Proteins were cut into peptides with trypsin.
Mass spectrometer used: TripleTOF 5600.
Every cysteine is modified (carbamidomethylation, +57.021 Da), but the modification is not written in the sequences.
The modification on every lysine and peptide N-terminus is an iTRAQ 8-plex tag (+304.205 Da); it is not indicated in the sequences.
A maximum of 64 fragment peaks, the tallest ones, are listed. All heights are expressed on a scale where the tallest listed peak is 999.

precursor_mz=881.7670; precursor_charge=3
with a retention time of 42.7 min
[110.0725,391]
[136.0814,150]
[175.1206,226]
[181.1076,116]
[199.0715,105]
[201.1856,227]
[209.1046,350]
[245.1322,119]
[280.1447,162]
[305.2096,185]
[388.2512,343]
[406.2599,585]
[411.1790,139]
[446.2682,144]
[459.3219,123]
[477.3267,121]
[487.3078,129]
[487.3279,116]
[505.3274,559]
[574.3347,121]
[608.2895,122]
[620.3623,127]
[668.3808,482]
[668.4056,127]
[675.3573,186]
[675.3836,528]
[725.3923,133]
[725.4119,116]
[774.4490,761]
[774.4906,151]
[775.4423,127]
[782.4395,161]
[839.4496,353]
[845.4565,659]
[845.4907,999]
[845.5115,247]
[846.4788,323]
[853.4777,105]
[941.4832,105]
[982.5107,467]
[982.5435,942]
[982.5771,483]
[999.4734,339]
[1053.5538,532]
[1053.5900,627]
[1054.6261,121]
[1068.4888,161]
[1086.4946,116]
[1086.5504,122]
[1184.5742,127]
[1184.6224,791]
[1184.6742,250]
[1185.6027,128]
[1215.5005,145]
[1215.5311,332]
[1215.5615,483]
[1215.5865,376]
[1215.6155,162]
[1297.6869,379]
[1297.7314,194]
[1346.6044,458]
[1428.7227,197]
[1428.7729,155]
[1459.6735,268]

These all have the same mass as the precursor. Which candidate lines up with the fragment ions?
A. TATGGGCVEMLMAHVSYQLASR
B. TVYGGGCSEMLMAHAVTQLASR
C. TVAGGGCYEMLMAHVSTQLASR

Candidate B, TVYGGGCSEMLMAHAVTQLASR.

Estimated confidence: very strong
Fragment annotation: y8 at 845.4907; y9 at 982.5435; y11 at 1184.6224; y7 at 774.4490; y10 at 1053.5900; b1 at 406.2599; b2 at 505.3274; y6 at 675.3836; b9 at 1215.5615; b3 at 668.3808; b10 at 1346.6044; H immonium at 110.0725; y12 at 1297.6869; b6 at 839.4496; int(AH) at 209.1046; b7 at 999.4734; b11 at 1459.6735; y1 at 175.1206; y13 at 1428.7227; b5 at 782.4395; b8-H2O at 1068.4888; y4 at 446.2682; int(MAHA) at 411.1790; a2 at 477.3267; y5 at 574.3347; int(ML) at 245.1322; b4 at 725.4119; int(AH-CO) at 181.1076